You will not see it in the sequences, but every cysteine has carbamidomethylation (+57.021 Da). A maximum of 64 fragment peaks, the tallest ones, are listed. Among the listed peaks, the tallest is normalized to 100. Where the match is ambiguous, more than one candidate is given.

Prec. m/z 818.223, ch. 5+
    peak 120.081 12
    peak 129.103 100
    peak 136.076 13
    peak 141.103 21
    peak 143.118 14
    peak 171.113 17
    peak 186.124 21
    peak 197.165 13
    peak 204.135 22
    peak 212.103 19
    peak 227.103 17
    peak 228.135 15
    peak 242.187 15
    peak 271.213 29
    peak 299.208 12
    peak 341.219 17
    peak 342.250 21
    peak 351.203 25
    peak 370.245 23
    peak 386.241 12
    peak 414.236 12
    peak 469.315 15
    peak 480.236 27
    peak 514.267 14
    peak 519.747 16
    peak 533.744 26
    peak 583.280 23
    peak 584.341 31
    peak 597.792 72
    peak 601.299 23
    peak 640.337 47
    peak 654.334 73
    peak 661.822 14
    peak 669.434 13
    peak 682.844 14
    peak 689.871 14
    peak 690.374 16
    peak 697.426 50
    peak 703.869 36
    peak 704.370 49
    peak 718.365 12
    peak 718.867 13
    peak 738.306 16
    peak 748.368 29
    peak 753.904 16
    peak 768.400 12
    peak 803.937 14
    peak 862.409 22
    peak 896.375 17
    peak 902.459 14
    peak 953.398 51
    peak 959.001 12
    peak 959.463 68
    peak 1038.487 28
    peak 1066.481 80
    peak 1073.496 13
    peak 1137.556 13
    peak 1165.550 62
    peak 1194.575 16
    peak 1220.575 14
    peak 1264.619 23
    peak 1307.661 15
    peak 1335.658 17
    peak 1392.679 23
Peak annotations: y2 204.135; y3 351.203; y4 514.267; y5 601.299; y6 748.368; y7 862.409; y8 959.463; y8++ 480.236; b4 414.236; b6 584.341; b7 697.426; b18++ 902.459; b19++ 959.001; y1-H2O 129.103; y2-H2O 186.124; b2-NH3 227.103; a4 386.241; a7 669.434; internal GIG 228.135; internal KGI 299.208; internal ILN 341.219; imm F 120.081; imm Y 136.076
Peptide matches:
  DKGIGLIPTVNSPGHMDAILNAMKELGIQNPNFSYFGK (0.90)
Chemical formula: C183H288N48O54S2; Theoretical neutral mass: 4086.0707 Da; Observed mass: 4086.079 Da

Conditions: The protease here was trypsin. Acquisition details: instrument Orbitrap Fusion Lumos, fragmentation HCD.